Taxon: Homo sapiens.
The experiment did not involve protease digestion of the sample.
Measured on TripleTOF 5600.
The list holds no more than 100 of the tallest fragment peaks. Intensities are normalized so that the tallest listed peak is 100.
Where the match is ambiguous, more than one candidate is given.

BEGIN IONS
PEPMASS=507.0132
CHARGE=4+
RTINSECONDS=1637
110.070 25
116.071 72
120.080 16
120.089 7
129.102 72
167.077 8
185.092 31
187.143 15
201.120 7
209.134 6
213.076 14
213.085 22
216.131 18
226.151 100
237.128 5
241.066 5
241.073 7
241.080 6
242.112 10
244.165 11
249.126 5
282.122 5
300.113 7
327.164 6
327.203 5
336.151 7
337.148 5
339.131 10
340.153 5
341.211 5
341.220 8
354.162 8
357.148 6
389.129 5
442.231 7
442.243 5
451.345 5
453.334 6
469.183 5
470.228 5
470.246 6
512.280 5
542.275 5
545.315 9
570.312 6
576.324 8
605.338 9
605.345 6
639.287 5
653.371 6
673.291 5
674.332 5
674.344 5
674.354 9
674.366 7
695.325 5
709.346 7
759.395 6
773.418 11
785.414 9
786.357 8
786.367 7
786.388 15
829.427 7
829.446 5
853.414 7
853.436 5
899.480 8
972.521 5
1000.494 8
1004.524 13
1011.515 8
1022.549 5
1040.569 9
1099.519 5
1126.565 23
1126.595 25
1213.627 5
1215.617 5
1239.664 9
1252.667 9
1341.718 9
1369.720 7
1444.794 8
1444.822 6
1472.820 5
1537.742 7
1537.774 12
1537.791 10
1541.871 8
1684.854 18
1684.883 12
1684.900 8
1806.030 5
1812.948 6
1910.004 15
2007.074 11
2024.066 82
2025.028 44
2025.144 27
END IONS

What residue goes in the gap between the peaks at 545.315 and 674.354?
Observed difference: 129.039. Matching residue: glutamate (E). Residue mass: 129.043.

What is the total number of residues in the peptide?
Peptide length = 19 residues.

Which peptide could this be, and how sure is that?
DPSGLSKTIICHVEGFPKP
Chance of being right: 90%

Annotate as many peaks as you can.
116.071 -> y1+; 244.165 -> y2+; 341.220 -> y3+; 545.315 -> y5+; 674.354 -> y6+; 773.418 -> y7+; 1126.565 -> y10+; 1239.664 -> y11+; 1812.948 -> y17+; 213.085 -> b2+; 300.113 -> b3+; 357.148 -> b4+; 470.228 -> b5+; 786.388 -> b8+; 899.480 -> b9+; 1252.667 -> b12+; 1537.774 -> b15+; 1684.854 -> b16+; 1910.004 -> b18+; 1537.791 -> y14-H2O+; 339.131 -> b4-H2O+; 185.092 -> a2+; 442.231 -> a5+; 242.112 -> PSG internal; 354.162 -> ICH internal; 469.183 -> CHVE internal; 110.070 -> imm H; 120.080 -> imm F

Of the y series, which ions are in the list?
y1, y2, y3, y5, y6, y7, y10, y11 and y17.

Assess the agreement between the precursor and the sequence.
A theoretical m/z of 507.0173 puts the error at -8.1 ppm.

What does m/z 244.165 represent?
Peak m/z 244.165 -> y2+: the last 2 residues (KP), charge 1+.